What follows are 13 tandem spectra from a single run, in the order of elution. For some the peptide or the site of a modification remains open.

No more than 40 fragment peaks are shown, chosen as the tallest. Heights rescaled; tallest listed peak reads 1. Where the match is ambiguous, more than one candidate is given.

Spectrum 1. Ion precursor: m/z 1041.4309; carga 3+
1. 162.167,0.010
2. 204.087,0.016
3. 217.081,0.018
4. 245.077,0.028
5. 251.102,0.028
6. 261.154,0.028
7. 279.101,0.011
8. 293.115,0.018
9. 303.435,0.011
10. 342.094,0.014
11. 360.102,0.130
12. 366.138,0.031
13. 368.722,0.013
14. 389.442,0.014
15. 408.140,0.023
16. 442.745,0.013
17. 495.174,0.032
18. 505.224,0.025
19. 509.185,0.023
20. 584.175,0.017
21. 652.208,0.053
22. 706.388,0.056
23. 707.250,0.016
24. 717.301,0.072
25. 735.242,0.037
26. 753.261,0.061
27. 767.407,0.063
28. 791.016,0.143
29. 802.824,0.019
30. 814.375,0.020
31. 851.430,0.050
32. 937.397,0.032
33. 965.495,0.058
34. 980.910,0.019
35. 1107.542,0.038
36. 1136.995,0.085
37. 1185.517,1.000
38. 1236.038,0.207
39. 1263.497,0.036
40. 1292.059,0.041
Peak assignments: 261.15 (y2 +NK), 505.22 (y4 +ED), 717.30 (y6 +PD), 1263.50 (y12), 937.40 (y18++), 980.91 (y19++ +S), 1137.00 (y22++ +PNT), 1185.52 (y23++ +P), 1236.04 (y24++ +T), 245.08 (b2 +DE), 360.10 (b3 +D), 652.21 (b5 +YE), 753.26 (b6 +T), 1292.06 (y25-NH3++), 342.09 (b3-H2O), 735.24 (b6-H2O), 217.08 (a2), 293.12 (int(YE)), 408.14 (int(EDY)), 509.19 (int(DYET))
Peptide candidates:
  DEDYETPPNTSAAKPQN[Deamidated]GGDTSEPDEDNK (0.85)
Mods: deamidation on N17; Bonds covered: 11 of 28; Precursor neutral mass: 3121.271 Da

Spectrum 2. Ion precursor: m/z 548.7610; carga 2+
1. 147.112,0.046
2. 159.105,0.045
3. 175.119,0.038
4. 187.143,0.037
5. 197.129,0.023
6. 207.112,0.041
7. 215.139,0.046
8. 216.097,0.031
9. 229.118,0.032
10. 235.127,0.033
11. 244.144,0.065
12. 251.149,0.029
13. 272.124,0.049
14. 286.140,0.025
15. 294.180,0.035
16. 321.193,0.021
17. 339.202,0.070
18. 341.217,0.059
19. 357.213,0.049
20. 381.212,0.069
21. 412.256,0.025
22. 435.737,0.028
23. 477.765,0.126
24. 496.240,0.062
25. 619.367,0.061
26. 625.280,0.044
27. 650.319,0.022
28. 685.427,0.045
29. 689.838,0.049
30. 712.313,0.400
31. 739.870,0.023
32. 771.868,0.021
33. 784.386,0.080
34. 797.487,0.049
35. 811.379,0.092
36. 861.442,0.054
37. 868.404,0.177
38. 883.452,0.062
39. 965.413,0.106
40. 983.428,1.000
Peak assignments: 147.11 (y1 +K), 294.18 (y2 +F), 381.21 (y3 +S), 496.24 (y4 +D), 625.28 (y5 +E), 712.31 (y6 +S), 811.38 (y7 +V), 868.40 (y8 +G), 983.43 (y9 +N[Deamidated]), 229.12 (b2 +IN[Deamidated]), 286.14 (b3 +G), 965.41 (y9-H2O), 272.12 (int(N[Deamidated]GV))
Peptide candidates:
  IN[Deamidated]GVSEDSFK (0.99)
Mods: deamidation on N2; Bonds covered: 9 of 9; Precursor neutral mass: 1095.507 Da

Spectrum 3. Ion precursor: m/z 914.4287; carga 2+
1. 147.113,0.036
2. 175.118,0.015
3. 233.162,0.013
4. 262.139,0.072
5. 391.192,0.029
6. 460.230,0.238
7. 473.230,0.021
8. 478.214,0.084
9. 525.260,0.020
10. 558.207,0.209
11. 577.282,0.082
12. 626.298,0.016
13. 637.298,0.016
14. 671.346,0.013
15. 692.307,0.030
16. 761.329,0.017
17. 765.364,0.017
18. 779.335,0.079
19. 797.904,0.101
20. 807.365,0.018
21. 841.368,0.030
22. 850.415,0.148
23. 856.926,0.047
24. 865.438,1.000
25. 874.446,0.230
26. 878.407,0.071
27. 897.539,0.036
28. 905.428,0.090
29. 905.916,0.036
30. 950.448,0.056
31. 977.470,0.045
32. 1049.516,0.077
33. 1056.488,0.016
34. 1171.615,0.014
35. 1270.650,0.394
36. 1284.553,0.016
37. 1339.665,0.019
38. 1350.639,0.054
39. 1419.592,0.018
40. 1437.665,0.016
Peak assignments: 147.11 (y1 +K), 262.14 (y2 +D), 478.21 (y4 +SE), 577.28 (y5 +V), 692.31 (y6 +D), 779.34 (y7 +S), 878.41 (y8 +V), 977.47 (y9 +V), 1270.65 (y12 +PPV), 558.21 (b4), 950.45 (b8), 1049.52 (b9 +V), 525.26 (b9++), 626.30 (b11++ +SD), 1350.64 (b12 +V), 1437.67 (b13 +S), 841.37 (b15++ +ED), 761.33 (y7-H2O), 1339.67 (y13-H3PO4), 460.23 (b4-H3PO4), 865.44 (p-H3PO4++), 905.43 (p-H2O++), 905.92 (p-NH3++)
Peptide candidates:
  YARS[Phospho]PPVVVSDVSEDK (0.95)
Mods: phosphorylation on S4; Bonds covered: 10 of 15; Precursor neutral mass: 1826.843 Da

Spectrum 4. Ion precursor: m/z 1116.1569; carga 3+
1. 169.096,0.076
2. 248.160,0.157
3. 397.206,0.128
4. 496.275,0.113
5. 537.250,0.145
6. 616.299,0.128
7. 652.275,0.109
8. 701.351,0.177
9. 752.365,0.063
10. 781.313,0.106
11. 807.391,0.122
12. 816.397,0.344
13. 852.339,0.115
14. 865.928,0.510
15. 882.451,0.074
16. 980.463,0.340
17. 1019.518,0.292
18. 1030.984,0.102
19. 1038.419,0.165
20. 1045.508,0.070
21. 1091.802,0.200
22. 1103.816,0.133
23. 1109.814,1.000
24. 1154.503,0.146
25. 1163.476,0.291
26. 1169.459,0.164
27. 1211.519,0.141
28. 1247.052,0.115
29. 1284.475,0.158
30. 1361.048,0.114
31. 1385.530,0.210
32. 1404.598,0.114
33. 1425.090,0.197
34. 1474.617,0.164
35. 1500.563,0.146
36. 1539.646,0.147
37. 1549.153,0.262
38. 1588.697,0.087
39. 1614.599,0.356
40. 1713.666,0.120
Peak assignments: 248.16 (y2 +TK), 537.25 (y5 +SSD), 652.28 (y6 +D), 781.31 (y7 +E), 1038.42 (y10 +DAA), 1169.46 (y11 +M), 1284.48 (y12 +D), 1385.53 (y13 +T), 1500.56 (y14 +D), 1614.60 (y15 +N), 1713.67 (y16 +V), 1163.48 (y22++), 1361.05 (y25++ +EEH), 1425.09 (y26++ +K), 1474.62 (y27++ +V), 1588.70 (y29++ +VE), 1091.80 (y30+++ +P), 169.10 (b2 +AP), 397.21 (b4 +VE), 496.28 (b5 +V), 882.45 (b8 +KEE), 1019.52 (b9 +H), 616.30 (b11++ +PD), 701.35 (b13++ +GL), 816.40 (b15++ +TE), 865.93 (b16++ +V), 980.46 (b18++ +ND), 1030.98 (b19++ +T), 1211.52 (b22++ +DMD), 1247.05 (b23++ +A), 1404.60 (b26++ +AED), 1549.15 (b29++ +SSD), 807.39 (b15-H2O++), 1109.81 (p-NH3+++)
Peptide candidates:
  APVEVKEEHPDGLTEVNDTDMDAAEDSSDTK as its M+2 isotope (0.99)
Mods: none; Bonds covered: 22 of 30; Precursor neutral mass: 3345.449 Da (M+2 peak)

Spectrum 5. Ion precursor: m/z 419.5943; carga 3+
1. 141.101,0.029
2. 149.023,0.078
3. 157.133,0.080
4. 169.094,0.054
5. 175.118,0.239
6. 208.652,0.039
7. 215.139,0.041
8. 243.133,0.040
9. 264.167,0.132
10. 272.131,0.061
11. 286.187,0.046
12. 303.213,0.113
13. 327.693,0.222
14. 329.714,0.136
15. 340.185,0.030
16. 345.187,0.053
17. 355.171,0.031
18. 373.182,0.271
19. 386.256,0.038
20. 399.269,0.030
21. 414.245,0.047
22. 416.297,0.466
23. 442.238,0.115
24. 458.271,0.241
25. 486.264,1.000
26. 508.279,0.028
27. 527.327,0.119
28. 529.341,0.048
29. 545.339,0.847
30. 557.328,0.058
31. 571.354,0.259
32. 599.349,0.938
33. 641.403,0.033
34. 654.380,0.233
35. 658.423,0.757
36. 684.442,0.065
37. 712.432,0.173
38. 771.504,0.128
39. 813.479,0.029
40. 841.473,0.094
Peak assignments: 175.12 (y1 +R), 303.21 (y2 +K), 416.30 (y3 +L), 208.65 (y3++), 658.42 (y5 +EI), 329.71 (y5++), 771.50 (y6 +L), 386.26 (y6++), 286.19 (y2-NH3), 399.27 (y3-NH3)
Peptide candidates:
  ASVPQLEILKR as its M+3 isotope (0.65)
  ASVPQLIELKR as its M+3 isotope (0.35)
The peaks leave doubt about the order of one residue pair.
Precursor neutral mass: 1255.761 Da (M+3 peak)

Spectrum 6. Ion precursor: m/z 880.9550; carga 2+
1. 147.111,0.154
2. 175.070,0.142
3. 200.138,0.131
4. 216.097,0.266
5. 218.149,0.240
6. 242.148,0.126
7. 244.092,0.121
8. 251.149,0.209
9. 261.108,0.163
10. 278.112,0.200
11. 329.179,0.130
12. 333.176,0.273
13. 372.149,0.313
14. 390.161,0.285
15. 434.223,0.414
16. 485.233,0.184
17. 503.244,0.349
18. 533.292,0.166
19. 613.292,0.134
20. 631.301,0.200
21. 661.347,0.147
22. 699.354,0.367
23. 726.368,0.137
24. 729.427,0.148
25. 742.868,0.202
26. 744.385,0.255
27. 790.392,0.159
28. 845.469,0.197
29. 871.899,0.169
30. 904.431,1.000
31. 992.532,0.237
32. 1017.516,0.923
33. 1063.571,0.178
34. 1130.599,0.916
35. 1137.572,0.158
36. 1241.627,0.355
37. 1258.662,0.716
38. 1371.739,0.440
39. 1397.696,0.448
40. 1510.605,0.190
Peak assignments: 147.11 (y1 +K), 218.15 (y2 +A), 333.18 (y3 +N[Deamidated]), 434.22 (y4 +T), 533.29 (y5 +V), 661.35 (y6 +Q), 790.39 (y7 +E), 904.43 (y8 +N), 1017.52 (y9 +I), 1130.60 (y10 +L), 1258.66 (y11 +Q), 1371.74 (y12 +L), 175.07 (b2 +SS), 390.16 (b4 +SQ), 503.24 (b5 +L), 631.30 (b6 +Q), 744.39 (b7 +L), 200.14 (y2-H2O), 1241.63 (y11-NH3), 244.09 (b3-H2O), 372.15 (b4-H2O), 485.23 (b5-H2O), 613.29 (b6-H2O), 726.37 (b7-H2O), 216.10 (int(SQ)), 242.15 (int(QL)), 329.18 (int(SQL))
Peptide candidates:
  SSSQLQLINEQVTN[Deamidated]AK (0.99)
Mods: deamidation on N14; Bonds covered: 13 of 15; Precursor neutral mass: 1759.895 Da

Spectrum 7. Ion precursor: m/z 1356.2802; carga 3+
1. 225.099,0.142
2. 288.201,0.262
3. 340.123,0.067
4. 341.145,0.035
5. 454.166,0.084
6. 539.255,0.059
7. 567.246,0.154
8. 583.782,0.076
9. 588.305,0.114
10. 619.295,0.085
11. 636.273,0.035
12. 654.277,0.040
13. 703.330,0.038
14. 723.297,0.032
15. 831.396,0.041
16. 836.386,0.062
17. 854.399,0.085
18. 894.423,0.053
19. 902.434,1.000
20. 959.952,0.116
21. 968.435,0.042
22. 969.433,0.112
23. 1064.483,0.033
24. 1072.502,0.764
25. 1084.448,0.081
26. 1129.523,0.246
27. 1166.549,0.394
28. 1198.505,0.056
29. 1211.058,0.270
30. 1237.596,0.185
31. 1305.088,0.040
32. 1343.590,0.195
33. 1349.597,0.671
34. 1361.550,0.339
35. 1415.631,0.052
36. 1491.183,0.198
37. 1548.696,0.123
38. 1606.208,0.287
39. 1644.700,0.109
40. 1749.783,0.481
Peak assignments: 288.20 (y2 +LR), 588.31 (y5 +QGD), 703.33 (y6 +D), 831.40 (y7 +Q), 1166.55 (y10 +PTH), 583.78 (y10++), 1237.60 (y11 +A), 619.30 (y11++), 902.43 (y16++), 959.95 (y17++ +D), 1072.50 (y19++ +PQ), 1129.52 (y20++ +N), 1211.06 (y21++ +Y), 1491.18 (y26++), 1548.70 (y27++ +D), 1606.21 (y28++ +D), 1749.78 (y31++ +SSI), 225.10 (b2 +SH), 340.12 (b3 +D), 454.17 (b4 +N), 567.25 (b5 +I), 654.28 (b6 +S), 854.40 (b8 +SI), 969.43 (b9 +D), 1084.45 (b10 +D), 1198.51 (b11 +N), 1361.55 (b12 +Y), 1644.70 (b15 +PSV), 636.27 (b6-H2O), 723.30 (b7-H2O), 836.39 (b8-H2O), 539.26 (a5), 1349.60 (p-H2O+++), 341.15 (int(PQD))
Peptide candidates:
  SHDNISSIDDNYPSVYNPQDPNQQVAPTHQDQGDLR as its M+2 isotope (0.99)
Mods: none; Bonds covered: 21 of 35; Precursor neutral mass: 4065.819 Da (M+2 peak)

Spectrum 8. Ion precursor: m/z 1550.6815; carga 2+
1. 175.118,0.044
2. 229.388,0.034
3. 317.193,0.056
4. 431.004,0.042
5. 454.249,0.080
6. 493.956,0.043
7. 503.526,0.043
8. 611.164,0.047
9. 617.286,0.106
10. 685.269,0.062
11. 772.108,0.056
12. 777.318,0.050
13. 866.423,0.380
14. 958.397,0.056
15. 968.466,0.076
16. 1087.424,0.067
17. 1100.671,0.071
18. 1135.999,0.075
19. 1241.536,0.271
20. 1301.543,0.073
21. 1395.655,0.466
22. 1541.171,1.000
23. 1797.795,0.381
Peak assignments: 175.12 (y1 +R), 317.19 (y3 +AA), 454.25 (y4 +H), 866.42 (y7 +PEW), 1395.66 (y12), 1797.80 (y16), 1241.54 (y22++), 617.29 (b7), 958.40 (b10 +PDE), 1301.54 (b13 +VED), 1541.17 (p-NH3++), 685.27 (int(PDEVED))
Peptide candidates:
  VGSSSAQPDEVEDGMVDGSFHTPEWHAAR as its M+2 isotope (0.90)
Mods: none; Bonds covered: 8 of 28; Precursor neutral mass: 3099.348 Da (M+2 peak)

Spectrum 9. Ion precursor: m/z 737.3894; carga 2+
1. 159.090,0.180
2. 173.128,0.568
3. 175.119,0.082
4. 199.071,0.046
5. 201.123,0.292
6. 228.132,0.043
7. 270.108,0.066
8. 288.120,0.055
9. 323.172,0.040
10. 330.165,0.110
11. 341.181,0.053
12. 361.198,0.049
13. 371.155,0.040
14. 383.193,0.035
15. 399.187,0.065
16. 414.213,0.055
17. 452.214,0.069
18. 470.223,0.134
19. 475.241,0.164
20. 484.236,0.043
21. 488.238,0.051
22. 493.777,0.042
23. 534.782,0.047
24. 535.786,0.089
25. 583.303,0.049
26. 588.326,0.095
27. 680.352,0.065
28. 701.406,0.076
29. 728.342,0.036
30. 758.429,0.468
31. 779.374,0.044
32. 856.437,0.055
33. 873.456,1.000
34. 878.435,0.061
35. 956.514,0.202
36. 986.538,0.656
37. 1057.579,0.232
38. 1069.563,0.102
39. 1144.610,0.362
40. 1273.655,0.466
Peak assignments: 175.12 (y1 +R), 361.20 (y2 +W), 475.24 (y3 +N), 588.33 (y4 +I), 701.41 (y5 +L), 758.43 (y6 +G), 873.46 (y7 +N[Deamidated]), 986.54 (y8 +L), 493.78 (y8++), 1057.58 (y9 +A), 1144.61 (y10 +S), 1273.66 (y11 +E), 201.12 (b2 +TV), 330.17 (b3 +E), 488.24 (b5 +SA), 856.44 (y7-NH3), 399.19 (b4-H2O), 470.22 (b5-H2O), 583.30 (b6-H2O), 173.13 (a2), 228.13 (int(IN)), 270.11 (int(ESA-H2O)), 288.12 (int(ESA)), 414.21 (int(INW)), 159.09 (imm(W))
Peptide candidates:
  TVESALN[Deamidated]GLINWR (0.99)
Mods: deamidation on N7; Bonds covered: 11 of 12; Precursor neutral mass: 1472.764 Da

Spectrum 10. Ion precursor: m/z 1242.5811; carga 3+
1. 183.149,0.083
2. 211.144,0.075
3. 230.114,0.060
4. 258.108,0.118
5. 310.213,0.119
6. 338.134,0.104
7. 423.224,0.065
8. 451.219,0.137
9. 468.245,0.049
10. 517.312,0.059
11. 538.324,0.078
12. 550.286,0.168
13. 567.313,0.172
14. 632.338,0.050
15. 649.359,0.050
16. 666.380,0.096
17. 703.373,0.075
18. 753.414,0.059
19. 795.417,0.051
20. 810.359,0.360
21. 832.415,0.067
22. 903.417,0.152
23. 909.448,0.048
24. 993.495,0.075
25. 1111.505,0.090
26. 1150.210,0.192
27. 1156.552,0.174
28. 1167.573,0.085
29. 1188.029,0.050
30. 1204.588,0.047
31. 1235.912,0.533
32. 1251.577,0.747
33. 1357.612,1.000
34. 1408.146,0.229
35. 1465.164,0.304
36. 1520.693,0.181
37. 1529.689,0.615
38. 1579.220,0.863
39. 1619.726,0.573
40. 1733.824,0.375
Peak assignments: 517.31 (y4), 632.34 (y5 +D), 703.37 (y6 +A), 832.42 (y7 +E), 1619.73 (y14), 810.36 (y14++), 903.42 (y15++ +W), 1251.58 (y22++), 1357.61 (y24++ +PD), 1408.15 (y25++ +T), 1465.16 (y26++ +N), 1529.69 (y27++ +E), 1579.22 (y28++ +V), 1733.82 (y31++ +PLV), 258.11 (b2 +QE), 468.25 (b4 +PL), 567.31 (b5 +V), 666.38 (b6 +V), 795.42 (b7 +E), 1520.69 (y27-H2O++), 338.13 (b3-NH3), 451.22 (b4-NH3), 550.29 (b5-NH3), 649.36 (b6-NH3), 993.50 (b9-NH3), 1204.59 (b11-H2O), 230.11 (a2), 1235.91 (p-H2O+++), 183.15 (int(PL-CO)), 211.14 (int(PL)), 310.21 (int(PLV)), 423.22 (int(PDPL)), 538.32 (int(PLVVE))
Peptide candidates:
  QEPLVVENTPDPLAGEQTWPTEEEMAEADKNQK as its M+2 isotope (0.90)
Mods: none; Bonds covered: 14 of 32; Precursor neutral mass: 3724.721 Da (M+2 peak)

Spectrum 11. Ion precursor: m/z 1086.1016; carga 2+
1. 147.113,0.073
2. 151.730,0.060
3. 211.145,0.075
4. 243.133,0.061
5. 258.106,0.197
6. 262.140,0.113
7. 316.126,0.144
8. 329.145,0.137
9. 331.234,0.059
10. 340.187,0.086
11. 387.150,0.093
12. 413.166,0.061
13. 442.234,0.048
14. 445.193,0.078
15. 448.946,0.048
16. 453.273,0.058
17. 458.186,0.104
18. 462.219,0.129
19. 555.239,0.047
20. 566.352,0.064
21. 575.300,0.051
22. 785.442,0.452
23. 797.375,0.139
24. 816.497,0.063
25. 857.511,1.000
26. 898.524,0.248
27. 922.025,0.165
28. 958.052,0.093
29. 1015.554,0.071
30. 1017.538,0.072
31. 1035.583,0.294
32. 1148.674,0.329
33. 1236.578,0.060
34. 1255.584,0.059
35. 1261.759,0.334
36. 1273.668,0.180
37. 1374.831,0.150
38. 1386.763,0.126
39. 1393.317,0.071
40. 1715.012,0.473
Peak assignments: 147.11 (y1 +K), 262.14 (y2 +D), 462.22 (y4 +AE), 575.30 (y5 +L), 785.44 (y7 +PL), 898.52 (y8 +L), 1035.58 (y9 +H), 1148.67 (y10 +L), 1261.76 (y11 +L), 1374.83 (y12 +I), 857.51 (y15++ +PLE), 922.03 (y16++ +E), 258.11 (b3 +AAD), 329.15 (b4 +A), 458.19 (b5 +E), 555.24 (b6 +P), 797.38 (b8 +LE), 1273.67 (b12), 1386.76 (b13 +L), 445.19 (y4-NH3), 211.15 (int(PL)), 243.13 (int(LE)), 340.19 (int(EPL)), 387.15 (int(ADAE)), 413.17 (int(DAEP)), 453.27 (int(PLEI)), 566.35 (int(PLEIL))
Peptide candidates:
  AADAEPLEILLHLPLLAEDK (0.99)
Mods: none; Bonds covered: 14 of 19; Precursor neutral mass: 2170.189 Da

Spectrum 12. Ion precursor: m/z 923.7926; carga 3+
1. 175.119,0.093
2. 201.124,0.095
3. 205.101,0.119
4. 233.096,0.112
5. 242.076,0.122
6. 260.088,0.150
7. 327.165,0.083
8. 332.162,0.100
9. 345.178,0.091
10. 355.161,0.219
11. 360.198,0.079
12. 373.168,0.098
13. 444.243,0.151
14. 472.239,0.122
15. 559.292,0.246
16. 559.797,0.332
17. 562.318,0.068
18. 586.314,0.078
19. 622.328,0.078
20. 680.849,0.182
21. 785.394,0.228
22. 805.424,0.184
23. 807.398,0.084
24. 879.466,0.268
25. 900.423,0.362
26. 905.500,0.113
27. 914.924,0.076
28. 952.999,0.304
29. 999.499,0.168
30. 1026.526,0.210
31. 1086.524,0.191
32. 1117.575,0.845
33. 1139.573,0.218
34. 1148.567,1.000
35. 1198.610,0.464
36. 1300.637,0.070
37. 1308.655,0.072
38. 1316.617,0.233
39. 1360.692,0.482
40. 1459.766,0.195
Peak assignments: 175.12 (y1 +R), 562.32 (y4 +HLH), 905.50 (y7 +LTE), 1117.58 (y9 +PD), 559.29 (y9++), 1360.69 (y12 +GSV), 680.85 (y12++), 1459.77 (y13 +V), 879.47 (y16++ +GQL), 953.00 (y17++ +F), 1026.53 (y18++ +F), 1148.57 (y20++ +ED), 260.09 (b3 +N[Deamidated]GS), 373.17 (b4 +L), 472.24 (b5 +V), 444.24 (y7-H2O++), 1198.61 (y10-H2O), 1139.57 (y20-H2O++), 242.08 (b3-H2O), 355.16 (b4-H2O), 345.18 (a4), 201.12 (int(SL)), 559.80 (y9++ iso1)
Peptide candidates:
  N[Deamidated]GSLVEDFFGQLVGSVPDLTEHLHR as its M+2 isotope (0.90)
Mods: deamidation on N1; Bonds covered: 12 of 24; Precursor neutral mass: 2768.356 Da (M+2 peak)

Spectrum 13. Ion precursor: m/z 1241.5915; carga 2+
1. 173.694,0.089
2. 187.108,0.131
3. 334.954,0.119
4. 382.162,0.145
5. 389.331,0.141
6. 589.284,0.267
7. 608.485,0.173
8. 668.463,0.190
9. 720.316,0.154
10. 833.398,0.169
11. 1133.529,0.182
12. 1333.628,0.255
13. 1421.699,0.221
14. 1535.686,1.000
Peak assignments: 1133.53 (y9), 1333.63 (y11 +SI), 1535.69 (y13 +SD), 589.28 (b6), 720.32 (b7 +M), 833.40 (b8 +L), 187.11 (a2)
Peptide candidates:
  DVSSSIMLISDSIYDFAVDEFK as its M+1 isotope (0.90)
Mods: none; Bonds covered: 6 of 21; Precursor neutral mass: 2481.168 Da (M+1 peak)

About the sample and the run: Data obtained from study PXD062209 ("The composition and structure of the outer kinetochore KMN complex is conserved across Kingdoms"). Sample source (organism): Arabidopsis thaliana. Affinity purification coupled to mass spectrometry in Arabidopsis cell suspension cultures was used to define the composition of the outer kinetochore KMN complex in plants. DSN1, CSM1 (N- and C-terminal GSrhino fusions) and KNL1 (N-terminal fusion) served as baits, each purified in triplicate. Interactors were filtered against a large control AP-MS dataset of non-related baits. Recorded for this sample: material: cell suspension culture; extract: GSrhino affinity purification, on-bead digest. Proteins were digested with trypsin. The peptides were measured on Q Exactive.